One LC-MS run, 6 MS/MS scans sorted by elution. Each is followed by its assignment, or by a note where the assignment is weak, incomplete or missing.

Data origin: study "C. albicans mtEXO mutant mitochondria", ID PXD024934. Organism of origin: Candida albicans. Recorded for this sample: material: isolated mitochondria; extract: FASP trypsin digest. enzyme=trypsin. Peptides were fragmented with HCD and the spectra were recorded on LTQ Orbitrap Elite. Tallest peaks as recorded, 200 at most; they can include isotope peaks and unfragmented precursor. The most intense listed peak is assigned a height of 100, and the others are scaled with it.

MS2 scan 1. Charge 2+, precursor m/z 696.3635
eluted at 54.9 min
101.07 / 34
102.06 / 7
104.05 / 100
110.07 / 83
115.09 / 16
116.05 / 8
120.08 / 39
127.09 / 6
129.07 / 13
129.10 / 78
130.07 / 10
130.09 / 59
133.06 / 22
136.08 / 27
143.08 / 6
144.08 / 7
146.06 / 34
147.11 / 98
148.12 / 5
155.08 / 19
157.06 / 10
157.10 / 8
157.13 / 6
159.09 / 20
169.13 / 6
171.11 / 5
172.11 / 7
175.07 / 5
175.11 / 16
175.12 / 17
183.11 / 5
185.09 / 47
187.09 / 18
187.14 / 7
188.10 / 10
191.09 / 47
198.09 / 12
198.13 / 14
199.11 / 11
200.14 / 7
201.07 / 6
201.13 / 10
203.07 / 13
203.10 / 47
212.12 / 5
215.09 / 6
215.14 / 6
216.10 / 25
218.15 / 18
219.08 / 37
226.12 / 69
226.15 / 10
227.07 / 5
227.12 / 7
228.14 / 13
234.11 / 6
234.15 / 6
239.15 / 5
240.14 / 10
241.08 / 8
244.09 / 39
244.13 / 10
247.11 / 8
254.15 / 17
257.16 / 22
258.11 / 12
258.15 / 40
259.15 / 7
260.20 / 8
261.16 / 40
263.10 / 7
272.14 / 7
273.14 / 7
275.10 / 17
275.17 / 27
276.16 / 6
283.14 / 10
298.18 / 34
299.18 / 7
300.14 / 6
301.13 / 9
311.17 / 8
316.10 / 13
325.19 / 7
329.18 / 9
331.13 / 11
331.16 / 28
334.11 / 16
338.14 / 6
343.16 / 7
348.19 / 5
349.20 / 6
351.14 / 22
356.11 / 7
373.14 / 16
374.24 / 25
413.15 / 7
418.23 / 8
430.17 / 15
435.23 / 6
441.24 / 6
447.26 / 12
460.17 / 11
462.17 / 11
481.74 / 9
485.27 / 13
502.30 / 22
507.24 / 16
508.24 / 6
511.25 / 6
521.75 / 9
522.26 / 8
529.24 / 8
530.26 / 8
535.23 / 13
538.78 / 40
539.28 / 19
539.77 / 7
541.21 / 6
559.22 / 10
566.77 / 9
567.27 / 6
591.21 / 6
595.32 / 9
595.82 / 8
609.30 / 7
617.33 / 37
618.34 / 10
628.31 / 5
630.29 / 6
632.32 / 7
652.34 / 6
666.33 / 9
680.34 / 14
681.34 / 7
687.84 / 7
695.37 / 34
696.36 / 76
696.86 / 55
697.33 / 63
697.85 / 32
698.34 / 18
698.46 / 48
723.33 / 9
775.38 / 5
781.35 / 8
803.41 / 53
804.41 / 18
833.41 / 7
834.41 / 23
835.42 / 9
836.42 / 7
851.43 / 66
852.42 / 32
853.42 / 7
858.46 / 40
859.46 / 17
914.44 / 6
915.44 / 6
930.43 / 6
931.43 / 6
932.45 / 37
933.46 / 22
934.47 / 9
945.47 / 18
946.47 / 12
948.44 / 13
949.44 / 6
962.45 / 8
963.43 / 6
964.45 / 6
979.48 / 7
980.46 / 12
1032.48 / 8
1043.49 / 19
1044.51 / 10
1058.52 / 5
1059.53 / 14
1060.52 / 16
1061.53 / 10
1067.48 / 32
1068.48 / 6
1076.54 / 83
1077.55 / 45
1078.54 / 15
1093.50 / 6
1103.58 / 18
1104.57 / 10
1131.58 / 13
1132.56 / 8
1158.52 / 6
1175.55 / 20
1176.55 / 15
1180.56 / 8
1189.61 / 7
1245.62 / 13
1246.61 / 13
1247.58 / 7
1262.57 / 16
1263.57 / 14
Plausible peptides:
1. TTLPQPAVDSVNK and a sodium ion in place of a proton (+21.982 Da), position not fixed by the fragments, probable
Organism: Candida albicans | Observed mass: 1390.712 Da
Fragment assignments:
  101.07 immonium Q
  129.10 y1-H2O
  130.09 y1-NH3
  147.11 y1
  148.12 y1 iso1
  175.11 a2
  185.09 b2-H2O
  203.10 b2
  244.13 y2-NH3
  261.16 y2
  298.18 b3-H2O
  299.18 b3-H2O iso1
  447.26 y4
  481.74 y9-NH3++
  530.26 y10-NH3++
  538.78 y10++
  539.28 y10++ iso1
  539.77 y10++ iso2
  595.32 y11++
  595.82 y11++ iso1
  630.29 internal PQPAVD[+21.9819]
  696.36 p++
  696.86 p++ iso1
  833.41 y8-H2O
  834.41 y8-NH3
  835.42 y8-NH3 iso1
  836.42 y8-NH3 iso2
  851.43 y8
  945.47 b9
  946.47 b9 iso1
  979.48 y9
  1058.52 y10-H2O
  1059.53 y10-NH3
  1060.52 y10-NH3 iso1
  1061.53 y10-NH3 iso2
  1076.54 y10
  1077.55 y10 iso1
  1078.54 y10 iso2
  1103.58 a11
  1104.57 a11 iso1
  1131.58 b11
  1245.62 b12

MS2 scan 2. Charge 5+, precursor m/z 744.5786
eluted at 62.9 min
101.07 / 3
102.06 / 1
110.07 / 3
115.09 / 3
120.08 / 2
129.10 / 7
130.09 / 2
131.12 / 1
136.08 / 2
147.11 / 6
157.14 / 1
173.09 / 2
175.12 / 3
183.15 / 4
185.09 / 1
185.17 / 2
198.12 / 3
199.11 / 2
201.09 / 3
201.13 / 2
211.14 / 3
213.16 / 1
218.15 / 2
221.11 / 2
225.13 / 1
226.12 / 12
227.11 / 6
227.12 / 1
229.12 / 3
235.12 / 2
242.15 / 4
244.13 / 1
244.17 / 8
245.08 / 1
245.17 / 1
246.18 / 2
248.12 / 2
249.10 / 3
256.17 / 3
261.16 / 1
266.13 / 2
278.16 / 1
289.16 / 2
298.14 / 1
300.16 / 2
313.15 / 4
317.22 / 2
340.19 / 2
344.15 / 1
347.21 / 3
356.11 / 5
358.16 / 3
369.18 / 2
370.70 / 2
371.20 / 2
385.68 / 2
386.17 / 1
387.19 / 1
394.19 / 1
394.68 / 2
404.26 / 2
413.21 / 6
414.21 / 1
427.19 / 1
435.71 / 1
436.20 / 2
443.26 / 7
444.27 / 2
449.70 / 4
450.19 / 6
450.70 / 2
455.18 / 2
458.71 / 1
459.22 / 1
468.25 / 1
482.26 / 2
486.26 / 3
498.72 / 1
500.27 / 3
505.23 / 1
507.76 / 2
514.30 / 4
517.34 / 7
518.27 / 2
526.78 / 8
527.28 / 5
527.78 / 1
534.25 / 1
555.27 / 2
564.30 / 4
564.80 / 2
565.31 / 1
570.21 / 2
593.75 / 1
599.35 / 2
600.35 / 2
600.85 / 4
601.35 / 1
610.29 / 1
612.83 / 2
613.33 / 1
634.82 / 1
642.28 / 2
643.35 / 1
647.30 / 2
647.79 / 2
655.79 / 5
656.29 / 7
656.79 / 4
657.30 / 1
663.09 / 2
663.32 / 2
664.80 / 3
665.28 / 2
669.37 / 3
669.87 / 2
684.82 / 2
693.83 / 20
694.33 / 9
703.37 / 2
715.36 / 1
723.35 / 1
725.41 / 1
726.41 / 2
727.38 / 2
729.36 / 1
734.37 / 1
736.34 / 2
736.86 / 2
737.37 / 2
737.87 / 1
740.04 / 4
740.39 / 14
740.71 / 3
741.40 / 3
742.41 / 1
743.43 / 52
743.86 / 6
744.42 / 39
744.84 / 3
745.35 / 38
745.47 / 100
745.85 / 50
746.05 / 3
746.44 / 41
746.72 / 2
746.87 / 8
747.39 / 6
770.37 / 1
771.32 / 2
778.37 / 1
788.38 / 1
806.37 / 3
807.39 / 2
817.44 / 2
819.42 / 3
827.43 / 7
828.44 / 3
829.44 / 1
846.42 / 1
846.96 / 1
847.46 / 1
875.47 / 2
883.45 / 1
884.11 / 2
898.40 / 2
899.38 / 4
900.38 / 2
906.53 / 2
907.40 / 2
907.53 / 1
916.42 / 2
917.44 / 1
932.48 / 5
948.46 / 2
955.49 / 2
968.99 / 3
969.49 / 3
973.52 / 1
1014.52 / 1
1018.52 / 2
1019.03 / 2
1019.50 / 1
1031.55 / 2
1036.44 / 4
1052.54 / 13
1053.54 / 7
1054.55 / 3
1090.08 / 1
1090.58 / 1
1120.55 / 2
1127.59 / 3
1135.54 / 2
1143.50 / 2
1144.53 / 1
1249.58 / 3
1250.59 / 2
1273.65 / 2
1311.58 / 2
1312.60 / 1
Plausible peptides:
1. QHEQHQQPLSDPLPHAEKPQPEIPQSPEAPQAK isolated at M+2, probable
Monoisotopic mass: 3715.8343 Da | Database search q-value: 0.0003 | Organism: Candida albicans | Observed mass: 3717.857 Da (M+2 peak) | Order taken from the database: Q1-H2, E3-Q6, P8-D11, P12-L13, P14-I23, P30-Q31
Fragment assignments:
  101.07 a1
  102.06 immonium E
  110.07 immonium H
  129.10 y1-H2O
  130.09 y1-NH3
  147.11 y1
  201.13 y2-NH3
  218.15 y2
  248.12 b2-H2O
  249.10 b2-NH3
  266.13 b2
  298.14 internal PEA
  313.15 internal PQS
  340.19 internal PEI
  370.70 y7++
  371.20 y7++ iso1
  385.68 b6-H2O++
  386.17 b6-NH3++
  394.19 internal QHQ
  394.68 b6++
  413.21 internal PLSD
  414.21 y8++
  443.26 y4
  444.27 y4 iso1
  449.70 b7-H2O++
  450.19 b7-NH3++
  450.70 b7-NH3++ iso1
  458.71 b7++
  459.22 b7++ iso1
  468.25 internal QPEI
  498.72 b8-NH3++
  514.30 y5
  526.78 y10++
  527.28 y10++ iso1
  527.78 y10++ iso2
  565.31 internal PQPEI
  642.28 b5-H2O
  643.35 y6
  655.79 b11-H2O++
  656.29 b11-NH3++
  656.79 b11-NH3++ iso1
  664.80 b11++
  740.39 y7
  771.32 b6-NH3
  827.43 y8
  828.44 y8 iso1
  829.44 y8 iso2
  898.40 b7-H2O
  899.38 b7-NH3
  900.38 b7-NH3 iso1
  955.49 y9
  1052.54 y10
  1053.54 y10 iso1
  1054.55 y10 iso2
  1090.08 y20++
  1090.58 y20++ iso1
  1311.58 b11-NH3

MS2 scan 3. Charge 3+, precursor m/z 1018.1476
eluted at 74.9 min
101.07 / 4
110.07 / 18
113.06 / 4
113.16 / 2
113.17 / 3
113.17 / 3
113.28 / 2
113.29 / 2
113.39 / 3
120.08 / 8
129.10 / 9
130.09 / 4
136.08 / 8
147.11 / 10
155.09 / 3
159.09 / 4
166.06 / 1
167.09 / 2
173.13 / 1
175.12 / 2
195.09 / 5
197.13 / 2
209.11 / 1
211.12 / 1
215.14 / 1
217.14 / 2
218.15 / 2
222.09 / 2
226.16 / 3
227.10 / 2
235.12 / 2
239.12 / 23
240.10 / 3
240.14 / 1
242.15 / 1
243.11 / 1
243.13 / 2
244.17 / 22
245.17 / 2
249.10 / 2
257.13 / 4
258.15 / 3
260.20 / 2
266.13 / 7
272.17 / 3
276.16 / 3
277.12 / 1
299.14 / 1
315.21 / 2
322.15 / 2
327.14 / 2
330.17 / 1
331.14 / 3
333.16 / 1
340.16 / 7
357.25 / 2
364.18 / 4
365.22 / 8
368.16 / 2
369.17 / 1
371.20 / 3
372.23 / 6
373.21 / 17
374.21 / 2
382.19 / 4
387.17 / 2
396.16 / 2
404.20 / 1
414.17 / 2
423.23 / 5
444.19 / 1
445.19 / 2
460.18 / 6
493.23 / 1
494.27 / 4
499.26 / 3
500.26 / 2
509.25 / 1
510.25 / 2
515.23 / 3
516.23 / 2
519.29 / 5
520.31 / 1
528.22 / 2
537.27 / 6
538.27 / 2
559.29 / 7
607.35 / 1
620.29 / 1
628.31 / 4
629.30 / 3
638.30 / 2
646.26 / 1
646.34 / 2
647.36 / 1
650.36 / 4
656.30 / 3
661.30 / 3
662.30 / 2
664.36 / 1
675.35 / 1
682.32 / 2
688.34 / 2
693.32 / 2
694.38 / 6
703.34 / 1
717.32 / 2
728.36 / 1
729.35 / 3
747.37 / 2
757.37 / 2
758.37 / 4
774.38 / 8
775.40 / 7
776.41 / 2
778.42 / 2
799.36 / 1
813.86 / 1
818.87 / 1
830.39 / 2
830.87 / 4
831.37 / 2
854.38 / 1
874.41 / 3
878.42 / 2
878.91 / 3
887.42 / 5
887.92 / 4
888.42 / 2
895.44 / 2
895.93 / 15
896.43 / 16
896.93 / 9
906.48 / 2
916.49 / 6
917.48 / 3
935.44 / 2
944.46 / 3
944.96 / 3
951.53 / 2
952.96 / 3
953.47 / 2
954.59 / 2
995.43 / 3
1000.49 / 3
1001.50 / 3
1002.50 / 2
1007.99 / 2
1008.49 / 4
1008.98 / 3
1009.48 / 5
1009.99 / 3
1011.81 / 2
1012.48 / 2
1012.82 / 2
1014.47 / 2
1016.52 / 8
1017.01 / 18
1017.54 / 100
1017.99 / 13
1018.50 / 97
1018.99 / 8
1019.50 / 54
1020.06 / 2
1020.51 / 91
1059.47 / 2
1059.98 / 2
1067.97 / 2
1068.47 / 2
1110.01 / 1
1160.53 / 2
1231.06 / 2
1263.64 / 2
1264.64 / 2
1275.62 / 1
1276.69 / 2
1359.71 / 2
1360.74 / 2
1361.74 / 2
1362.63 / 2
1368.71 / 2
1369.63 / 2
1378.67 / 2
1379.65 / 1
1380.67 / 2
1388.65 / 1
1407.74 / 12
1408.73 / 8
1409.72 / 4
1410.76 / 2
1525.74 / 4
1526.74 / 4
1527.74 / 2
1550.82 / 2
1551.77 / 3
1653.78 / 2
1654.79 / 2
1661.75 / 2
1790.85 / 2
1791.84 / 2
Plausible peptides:
1. THTYGSVSTPETTHYEIDDPNGGYALPK isolated at M+2, probable
Monoisotopic mass: 3049.3941 Da | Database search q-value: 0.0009 | Organism: Candida albicans | Observed mass: 3051.421 Da (M+2 peak) | Order taken from the database: T1-H2, Y4-E11, H14-D19, P20-A25
Fragment assignments:
  110.07 immonium H
  129.10 y1-H2O
  130.09 y1-NH3
  136.08 immonium Y
  147.11 y1
  211.12 a2
  226.16 y2-H2O
  239.12 b2
  243.11 b4-H2O++
  244.17 y2
  245.17 y2 iso1
  322.15 b3-H2O
  340.16 b3
  357.25 y3
  895.44 y16++
  895.93 y16++ iso1
  896.43 y16++ iso2
  896.93 y16++ iso3
  916.49 y9
  1011.81 p-NH3+++
  1067.97 b19++
  1068.47 b19++ iso1
  1160.53 b11
  1362.63 b13

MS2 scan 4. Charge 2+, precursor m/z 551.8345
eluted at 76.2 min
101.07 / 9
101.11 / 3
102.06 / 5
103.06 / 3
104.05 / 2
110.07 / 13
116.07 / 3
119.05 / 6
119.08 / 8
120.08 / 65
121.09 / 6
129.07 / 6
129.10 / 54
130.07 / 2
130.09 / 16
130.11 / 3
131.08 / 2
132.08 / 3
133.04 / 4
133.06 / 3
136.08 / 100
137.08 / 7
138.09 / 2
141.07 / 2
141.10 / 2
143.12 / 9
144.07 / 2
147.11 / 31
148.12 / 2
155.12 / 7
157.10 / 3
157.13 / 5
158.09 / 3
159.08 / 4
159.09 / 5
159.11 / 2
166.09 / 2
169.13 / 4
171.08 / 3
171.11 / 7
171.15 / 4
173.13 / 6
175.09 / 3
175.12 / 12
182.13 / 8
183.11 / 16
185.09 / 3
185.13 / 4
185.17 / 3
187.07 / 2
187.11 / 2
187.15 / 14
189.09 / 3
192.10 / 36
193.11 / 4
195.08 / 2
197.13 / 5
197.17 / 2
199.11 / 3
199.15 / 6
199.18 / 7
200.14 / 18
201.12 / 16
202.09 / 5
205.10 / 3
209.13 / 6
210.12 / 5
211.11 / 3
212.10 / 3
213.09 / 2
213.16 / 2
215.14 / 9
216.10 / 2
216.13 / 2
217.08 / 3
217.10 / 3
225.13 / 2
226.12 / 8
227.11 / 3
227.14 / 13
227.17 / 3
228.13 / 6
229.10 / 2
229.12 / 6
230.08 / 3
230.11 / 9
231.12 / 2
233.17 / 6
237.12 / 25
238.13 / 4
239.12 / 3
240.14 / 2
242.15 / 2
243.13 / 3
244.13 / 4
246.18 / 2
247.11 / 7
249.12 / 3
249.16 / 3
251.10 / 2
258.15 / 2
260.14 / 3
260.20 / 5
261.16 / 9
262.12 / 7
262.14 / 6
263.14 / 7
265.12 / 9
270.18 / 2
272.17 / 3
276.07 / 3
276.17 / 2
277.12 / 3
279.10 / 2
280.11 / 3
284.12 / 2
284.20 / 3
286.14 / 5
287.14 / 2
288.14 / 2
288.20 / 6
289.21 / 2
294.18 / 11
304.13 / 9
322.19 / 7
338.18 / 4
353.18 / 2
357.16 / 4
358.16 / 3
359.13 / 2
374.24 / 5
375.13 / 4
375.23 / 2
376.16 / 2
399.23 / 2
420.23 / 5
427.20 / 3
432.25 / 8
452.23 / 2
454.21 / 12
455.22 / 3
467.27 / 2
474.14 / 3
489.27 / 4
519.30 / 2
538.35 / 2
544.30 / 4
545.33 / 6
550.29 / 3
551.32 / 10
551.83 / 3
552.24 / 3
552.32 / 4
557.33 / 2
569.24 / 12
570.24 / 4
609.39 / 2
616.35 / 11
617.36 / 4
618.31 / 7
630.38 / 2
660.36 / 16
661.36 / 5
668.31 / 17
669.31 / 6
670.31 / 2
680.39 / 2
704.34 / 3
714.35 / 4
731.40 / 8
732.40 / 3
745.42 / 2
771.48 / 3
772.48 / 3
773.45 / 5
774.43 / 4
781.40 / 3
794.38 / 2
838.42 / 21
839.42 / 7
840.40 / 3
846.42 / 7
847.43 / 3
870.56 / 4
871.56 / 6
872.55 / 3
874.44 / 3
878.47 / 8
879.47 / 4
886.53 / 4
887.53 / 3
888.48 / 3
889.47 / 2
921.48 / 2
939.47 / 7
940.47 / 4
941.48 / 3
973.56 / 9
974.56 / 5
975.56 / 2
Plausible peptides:
1. KSLIDIGLDK isolated at M+1, probable
Monoisotopic mass: 1100.6441 Da | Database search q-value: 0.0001 | Organism: Candida albicans | Observed mass: 1101.654 Da (M+1 peak) | Order taken from the database: none
Fragment assignments:
  101.11 a1
  129.10 y1-H2O
  130.09 y1-NH3
  130.11 y1-H2O iso1
  147.11 y1
  148.12 y1 iso1
  199.11 b2-NH3
  216.13 b2
  244.13 y2-H2O
  262.14 y2
  375.23 y3
  432.25 y4
  545.33 y5
  557.33 b5
  660.36 y6
  661.36 y6 iso1
  773.45 y7
  886.53 y8
  973.56 y9
  974.56 y9 iso1
  975.56 y9 iso2

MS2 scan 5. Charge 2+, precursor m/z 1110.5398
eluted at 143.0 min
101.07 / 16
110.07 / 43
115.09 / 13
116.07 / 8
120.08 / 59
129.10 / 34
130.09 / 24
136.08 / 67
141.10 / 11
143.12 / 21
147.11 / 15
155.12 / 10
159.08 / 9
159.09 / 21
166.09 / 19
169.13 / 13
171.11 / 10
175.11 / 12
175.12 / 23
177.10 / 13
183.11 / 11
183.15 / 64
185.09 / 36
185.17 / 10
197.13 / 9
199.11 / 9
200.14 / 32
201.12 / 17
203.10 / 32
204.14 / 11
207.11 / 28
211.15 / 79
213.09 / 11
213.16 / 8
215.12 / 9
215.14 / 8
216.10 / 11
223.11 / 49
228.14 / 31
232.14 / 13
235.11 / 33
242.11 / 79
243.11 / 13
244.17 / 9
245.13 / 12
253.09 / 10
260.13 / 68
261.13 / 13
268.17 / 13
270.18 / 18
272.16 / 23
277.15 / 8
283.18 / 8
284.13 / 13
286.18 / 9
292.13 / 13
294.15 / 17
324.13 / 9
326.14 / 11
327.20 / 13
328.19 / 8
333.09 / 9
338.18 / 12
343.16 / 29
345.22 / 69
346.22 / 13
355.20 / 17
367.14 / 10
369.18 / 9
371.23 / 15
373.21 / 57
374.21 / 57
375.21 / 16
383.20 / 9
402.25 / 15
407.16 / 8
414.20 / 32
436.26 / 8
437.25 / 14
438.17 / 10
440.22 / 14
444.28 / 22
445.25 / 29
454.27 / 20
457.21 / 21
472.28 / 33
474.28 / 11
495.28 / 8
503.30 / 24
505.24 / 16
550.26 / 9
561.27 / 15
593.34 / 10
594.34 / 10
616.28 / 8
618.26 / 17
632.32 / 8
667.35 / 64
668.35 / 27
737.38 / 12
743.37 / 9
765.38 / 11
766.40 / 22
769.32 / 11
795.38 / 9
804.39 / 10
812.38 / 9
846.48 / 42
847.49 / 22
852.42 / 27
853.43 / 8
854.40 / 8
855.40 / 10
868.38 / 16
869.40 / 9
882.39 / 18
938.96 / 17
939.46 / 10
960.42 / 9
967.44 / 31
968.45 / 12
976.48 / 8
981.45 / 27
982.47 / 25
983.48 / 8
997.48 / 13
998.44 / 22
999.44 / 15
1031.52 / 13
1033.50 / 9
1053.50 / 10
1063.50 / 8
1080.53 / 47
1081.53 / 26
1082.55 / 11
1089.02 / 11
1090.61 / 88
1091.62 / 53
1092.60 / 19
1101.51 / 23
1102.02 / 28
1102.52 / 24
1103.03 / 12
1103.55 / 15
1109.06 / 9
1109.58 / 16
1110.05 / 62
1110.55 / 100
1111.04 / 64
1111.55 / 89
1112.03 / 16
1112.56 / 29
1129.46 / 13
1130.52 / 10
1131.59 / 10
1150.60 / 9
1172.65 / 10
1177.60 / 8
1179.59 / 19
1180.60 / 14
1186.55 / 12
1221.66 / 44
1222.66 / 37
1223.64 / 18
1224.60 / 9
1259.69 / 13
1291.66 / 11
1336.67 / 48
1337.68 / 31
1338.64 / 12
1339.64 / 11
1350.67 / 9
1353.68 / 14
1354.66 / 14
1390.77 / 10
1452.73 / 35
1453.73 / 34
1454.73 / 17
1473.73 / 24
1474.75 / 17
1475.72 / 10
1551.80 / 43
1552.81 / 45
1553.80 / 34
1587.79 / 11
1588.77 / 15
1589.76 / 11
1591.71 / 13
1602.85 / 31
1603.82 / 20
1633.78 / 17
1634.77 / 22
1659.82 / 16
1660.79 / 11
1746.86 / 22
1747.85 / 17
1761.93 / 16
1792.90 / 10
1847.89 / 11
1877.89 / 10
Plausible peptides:
1. NIDAFANHDMPFPFVTGLGR isolated at M+1, likely
2. NIDAFAN[+0.9840]HDMPFPFVTGLGR, unlikely
Organism: Candida albicans | Observed mass: 2219.065 Da (M+1 peak)
Fragment assignments (best match):
  110.07 immonium H
  120.08 immonium F
  175.12 y1
  200.14 a2
  215.12 y2-NH3
  228.14 b2
  232.14 y2
  272.16 internal TGL
  326.14 b3-NH3
  343.16 b3
  367.14 internal NHD
  402.25 y4
  414.20 b4
  438.17 internal ANHD
  445.25 internal PFVT
  503.30 y5
  561.27 b5
  632.32 b6
  737.38 y13++
  846.48 y8
  847.49 y8 iso1
  938.96 y17++
  939.46 y17++ iso1
  998.44 b9
  999.44 b9 iso1
  1090.61 y10
  1091.62 y10 iso1
  1101.51 p-NH3++
  1102.02 p-NH3++ iso1
  1102.52 p-NH3++ iso2
  1103.03 p-NH3++ iso3
  1110.05 p++
  1110.55 p++ iso1
  1111.04 p++ iso2
  1111.55 p++ iso3
  1129.46 b10
  1221.66 y11
  1222.66 y11 iso1
  1336.67 y12
  1337.68 y12 iso1
  1473.73 y13
  1587.79 y14

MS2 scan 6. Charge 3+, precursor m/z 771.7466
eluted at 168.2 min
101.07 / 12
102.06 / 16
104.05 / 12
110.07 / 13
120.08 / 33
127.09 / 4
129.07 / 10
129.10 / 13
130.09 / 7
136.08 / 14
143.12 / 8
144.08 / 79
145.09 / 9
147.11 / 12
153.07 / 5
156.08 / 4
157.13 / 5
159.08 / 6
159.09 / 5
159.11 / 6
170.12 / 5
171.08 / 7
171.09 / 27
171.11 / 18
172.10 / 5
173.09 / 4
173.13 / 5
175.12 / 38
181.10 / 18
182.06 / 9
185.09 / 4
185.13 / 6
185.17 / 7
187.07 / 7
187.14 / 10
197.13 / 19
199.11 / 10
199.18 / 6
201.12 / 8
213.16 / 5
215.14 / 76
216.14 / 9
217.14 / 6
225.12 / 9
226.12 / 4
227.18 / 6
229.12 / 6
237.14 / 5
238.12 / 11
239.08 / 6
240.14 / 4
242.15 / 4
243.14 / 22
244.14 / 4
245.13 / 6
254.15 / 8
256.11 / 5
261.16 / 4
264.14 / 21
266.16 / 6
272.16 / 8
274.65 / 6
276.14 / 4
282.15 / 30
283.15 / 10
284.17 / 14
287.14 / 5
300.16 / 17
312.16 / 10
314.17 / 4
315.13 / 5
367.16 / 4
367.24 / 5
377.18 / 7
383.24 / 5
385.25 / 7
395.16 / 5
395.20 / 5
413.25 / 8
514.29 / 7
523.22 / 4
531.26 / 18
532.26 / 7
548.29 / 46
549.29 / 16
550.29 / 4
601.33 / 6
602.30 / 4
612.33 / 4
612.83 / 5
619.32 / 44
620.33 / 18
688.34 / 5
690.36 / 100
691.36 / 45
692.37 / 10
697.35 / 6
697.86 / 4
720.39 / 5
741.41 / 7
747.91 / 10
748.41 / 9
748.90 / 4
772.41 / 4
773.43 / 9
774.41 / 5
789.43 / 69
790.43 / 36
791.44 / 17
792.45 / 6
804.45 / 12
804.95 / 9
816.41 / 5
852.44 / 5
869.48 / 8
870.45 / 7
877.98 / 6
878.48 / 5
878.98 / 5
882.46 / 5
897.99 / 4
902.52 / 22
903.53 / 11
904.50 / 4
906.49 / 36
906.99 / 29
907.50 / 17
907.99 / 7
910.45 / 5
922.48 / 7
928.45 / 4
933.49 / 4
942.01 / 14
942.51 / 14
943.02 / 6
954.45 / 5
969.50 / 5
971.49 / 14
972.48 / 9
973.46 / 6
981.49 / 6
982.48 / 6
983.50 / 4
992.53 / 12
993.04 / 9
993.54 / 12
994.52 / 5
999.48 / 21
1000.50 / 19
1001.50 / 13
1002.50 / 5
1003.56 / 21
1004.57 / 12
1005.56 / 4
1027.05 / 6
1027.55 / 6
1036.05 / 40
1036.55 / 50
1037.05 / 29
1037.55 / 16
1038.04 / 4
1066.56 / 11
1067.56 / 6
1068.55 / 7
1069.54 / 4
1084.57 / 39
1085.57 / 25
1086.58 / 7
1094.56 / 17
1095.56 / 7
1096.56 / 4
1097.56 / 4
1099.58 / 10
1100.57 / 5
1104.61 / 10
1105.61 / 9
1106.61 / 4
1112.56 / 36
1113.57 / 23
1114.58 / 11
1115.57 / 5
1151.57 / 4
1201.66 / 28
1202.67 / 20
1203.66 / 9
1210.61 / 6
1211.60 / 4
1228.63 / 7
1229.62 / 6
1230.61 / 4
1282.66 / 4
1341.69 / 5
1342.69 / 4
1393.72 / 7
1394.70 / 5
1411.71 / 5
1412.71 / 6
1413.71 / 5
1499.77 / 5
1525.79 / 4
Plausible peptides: no confident match
Observed mass: 2312.218 Da